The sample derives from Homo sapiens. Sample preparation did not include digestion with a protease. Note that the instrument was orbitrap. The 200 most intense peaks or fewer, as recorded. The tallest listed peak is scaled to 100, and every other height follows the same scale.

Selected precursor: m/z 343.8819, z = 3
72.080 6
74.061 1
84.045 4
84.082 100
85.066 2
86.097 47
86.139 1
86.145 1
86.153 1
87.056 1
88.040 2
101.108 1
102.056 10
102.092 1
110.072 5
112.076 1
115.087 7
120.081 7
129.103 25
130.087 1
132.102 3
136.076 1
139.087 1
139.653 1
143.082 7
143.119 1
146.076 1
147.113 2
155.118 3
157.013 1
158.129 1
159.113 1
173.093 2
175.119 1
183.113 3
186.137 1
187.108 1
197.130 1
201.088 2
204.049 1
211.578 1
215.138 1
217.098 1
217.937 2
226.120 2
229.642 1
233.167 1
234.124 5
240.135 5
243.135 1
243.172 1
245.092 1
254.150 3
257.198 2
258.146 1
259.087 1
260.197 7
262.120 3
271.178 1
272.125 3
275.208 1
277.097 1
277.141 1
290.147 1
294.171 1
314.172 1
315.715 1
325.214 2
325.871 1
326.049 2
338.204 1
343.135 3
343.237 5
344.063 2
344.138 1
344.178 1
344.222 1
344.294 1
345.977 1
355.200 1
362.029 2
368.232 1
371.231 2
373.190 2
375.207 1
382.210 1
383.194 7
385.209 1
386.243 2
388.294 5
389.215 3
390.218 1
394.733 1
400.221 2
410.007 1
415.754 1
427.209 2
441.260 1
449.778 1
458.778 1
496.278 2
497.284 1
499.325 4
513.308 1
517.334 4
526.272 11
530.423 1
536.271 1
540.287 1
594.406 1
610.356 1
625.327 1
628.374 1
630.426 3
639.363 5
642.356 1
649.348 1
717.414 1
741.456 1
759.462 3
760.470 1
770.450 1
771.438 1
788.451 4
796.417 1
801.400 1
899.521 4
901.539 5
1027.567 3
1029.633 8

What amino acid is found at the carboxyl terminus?
L/I (leucine or isoleucine).

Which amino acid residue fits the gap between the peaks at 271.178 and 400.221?
For a gap of 129.043, the match is glutamate (E), with residue mass 129.043.

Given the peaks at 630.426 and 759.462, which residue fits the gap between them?
gap=129.036; residue=glutamate (E); residue mass=129.043

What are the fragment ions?
132.102 [y1 +L], 260.197 [y2 +K], 388.294 [y3 +K], 517.334 [y4 +E], 630.426 [y5 +L], 315.715 [y5(2+)], 759.462 [y6 +E], 415.754 [y7(2+) +A], 901.539 [y8 +A], 271.178 [b3 +KAA], 400.221 [b4 +E], 513.308 [b5 +L], 770.450 [b7 +EK], 449.778 [b8(2+) +K], 243.172 [y2-17], 186.137 [y3-17(2+)], 499.325 [y4-18], 741.456 [y6-18], 371.231 [y6-18(2+)], 183.113 [b2-17], 254.150 [b3-17], 382.210 [b4-18], 383.194 [b4-17], 496.278 [b5-17], 625.327 [b6-17], 441.260 [b8-17(2+)], 101.108 [a1], 338.204 [precursor-17(3+)], 1029.633 [precursor], 272.125 [int AAE], 314.172 [int AEL], 368.232 [int EKK-18], 385.209 [int AAEL], 386.243 [int EKK], 84.045 [immonium E-18], 84.082 [immonium K-17], 86.097 [immonium L/I], 102.056 [immonium E], 497.284 [b5-17 M+1], 760.470 [y6 M+1]

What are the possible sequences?
KAAELEKKL
Confidence: very strong